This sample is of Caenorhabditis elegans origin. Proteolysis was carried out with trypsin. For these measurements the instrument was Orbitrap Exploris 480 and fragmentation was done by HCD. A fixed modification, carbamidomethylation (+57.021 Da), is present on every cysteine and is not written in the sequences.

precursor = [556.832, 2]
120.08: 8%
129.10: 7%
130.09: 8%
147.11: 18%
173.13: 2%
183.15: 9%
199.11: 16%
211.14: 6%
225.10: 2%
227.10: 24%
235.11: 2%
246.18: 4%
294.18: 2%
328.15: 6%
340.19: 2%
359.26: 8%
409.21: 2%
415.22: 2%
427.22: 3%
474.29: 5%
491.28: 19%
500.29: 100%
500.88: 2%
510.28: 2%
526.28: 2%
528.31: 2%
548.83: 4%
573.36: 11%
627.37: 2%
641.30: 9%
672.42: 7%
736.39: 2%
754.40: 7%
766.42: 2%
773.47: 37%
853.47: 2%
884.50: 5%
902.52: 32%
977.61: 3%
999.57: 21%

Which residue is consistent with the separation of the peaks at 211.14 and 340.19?
gap=129.05; residue=glutamate (E); residue mass=129.04

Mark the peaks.
  147.11 y(1) +K
  246.18 y(2) +V
  359.26 y(3) +L
  474.29 y(4) +D
  573.36 y(5) +V
  672.42 y(6) +V
  773.47 y(7) +T
  902.52 y(8) +E
  999.57 y(9) +P
  500.29 y(9) 2+
  211.14 b(2) +IP
  340.19 b(3) +E
  754.40 b(7)
  129.10 y(1)-H2O
  130.09 y(1)-NH3
  884.50 y(8)-H2O
  491.28 y(9)-H2O 2+
  736.39 b(7)-H2O
  183.15 a(2)
  199.11 PE-CO internal
  227.10 PE internal
  328.15 PET internal
  427.22 PETV internal

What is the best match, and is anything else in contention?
{"IPETVVDLVK": "high, 99%"}

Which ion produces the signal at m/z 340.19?
Assignment for m/z 340.19: b(3), i.e. the first 3 residues (IPE), charge 1+.

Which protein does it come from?
Probable U6 snRNA-associated Sm-like protein LSm4 (lsm-4, Q19952), residues 72 to 81.

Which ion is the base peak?
The peak at m/z 500.29 is the ion y(9) 2+, which here means the last 9 residues (PETVVDLVK), charge 2+.

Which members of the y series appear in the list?
y1, y2, y3, y4, y5, y6, y7, y8 and y9.